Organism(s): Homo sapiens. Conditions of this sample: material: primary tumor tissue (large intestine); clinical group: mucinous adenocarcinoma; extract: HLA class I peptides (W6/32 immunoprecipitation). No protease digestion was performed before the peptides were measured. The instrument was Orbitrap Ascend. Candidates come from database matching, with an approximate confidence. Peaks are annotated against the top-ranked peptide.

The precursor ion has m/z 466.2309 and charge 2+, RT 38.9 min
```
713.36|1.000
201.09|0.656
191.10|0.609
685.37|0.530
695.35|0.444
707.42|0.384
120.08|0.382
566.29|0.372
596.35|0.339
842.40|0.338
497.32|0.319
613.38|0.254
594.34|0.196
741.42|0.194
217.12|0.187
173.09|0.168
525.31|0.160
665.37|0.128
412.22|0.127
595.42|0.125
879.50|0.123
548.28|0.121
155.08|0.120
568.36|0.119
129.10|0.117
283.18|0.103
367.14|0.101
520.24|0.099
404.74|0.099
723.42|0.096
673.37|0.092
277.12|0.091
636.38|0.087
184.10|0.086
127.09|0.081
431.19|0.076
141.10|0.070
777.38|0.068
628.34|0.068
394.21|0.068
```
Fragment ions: 520.24 = y5, 777.38 = y7 +KE, 155.08 = b2 +GP, 283.18 = b3 +K, 412.22 = b4 +E, 566.29 = b6 +PG, 713.36 = b7 +F, 842.40 = b8 +E, 201.09 = y2-H2O, 394.21 = b4-H2O, 548.28 = b6-H2O, 695.35 = b7-H2O, 127.09 = a2, 685.37 = a7, 277.12 = internal FE, 431.19 = internal EPGF, 120.08 = immonium F
Top candidate: GPKEPGFEA [very high]
Mods: none
Molecular formula: C42H62N10O14
Mass error: +2.7 ppm
Intensity explained: 53%
Protein match: Trinucleotide repeat-containing gene 18 protein (TNRC18, O15417)
Organism: Homo sapiens
Precursor neutral mass: 930.447 Da